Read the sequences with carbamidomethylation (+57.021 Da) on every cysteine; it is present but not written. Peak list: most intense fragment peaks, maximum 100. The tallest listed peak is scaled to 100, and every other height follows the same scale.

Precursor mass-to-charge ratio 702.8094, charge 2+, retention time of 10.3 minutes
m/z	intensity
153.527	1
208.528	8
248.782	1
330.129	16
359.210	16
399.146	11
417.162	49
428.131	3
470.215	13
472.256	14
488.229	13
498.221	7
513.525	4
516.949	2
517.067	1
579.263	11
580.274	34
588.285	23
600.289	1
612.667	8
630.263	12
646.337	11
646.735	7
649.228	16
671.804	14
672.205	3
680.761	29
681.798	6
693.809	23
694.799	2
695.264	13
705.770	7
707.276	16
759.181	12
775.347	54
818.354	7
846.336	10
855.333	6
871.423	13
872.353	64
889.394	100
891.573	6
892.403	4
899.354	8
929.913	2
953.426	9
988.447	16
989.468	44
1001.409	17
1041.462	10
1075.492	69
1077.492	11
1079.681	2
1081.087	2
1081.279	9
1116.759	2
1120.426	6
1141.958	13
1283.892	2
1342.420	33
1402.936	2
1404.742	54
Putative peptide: DDVSVNSESNPNK [0.99]
Chemical formula: C55H89N17O26 | Calculated monoisotopic mass: 1403.6165 Da | Precursor mass error: -8.7 ppm | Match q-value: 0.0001 | Protein: RGS-domain-containing protein (PDIGIT_LOCUS11342, A0A9W4ULK9) | Protein positions: 512-524 | Order not fixed by the main ion series: D1-V3, S7-E8, N10-K13
What each peak is: {"b(3)": 330.13, "b(4)-H2O": 399.15, "b(4)": 417.16, "y(4)": 472.26, "b(5)-H2O": 498.22, "y(11)-NH3++": 579.26, "b(6)": 630.26, "precursor-H2O++": 693.81, "y(7)": 775.35, "b(8)": 846.34, "y(8)-NH3": 872.35, "y(8)": 889.39, "y(9)": 988.45, "y(10)": 1075.49}

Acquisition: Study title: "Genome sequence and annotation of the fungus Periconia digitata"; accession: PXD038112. The sample was taken from Periconia digitata. The sample: strain: Y3 (CNCM I-4278); material: mycelium. The protein sample was treated with trypsin for digestion. Acquisition instrument: timsTOF Pro.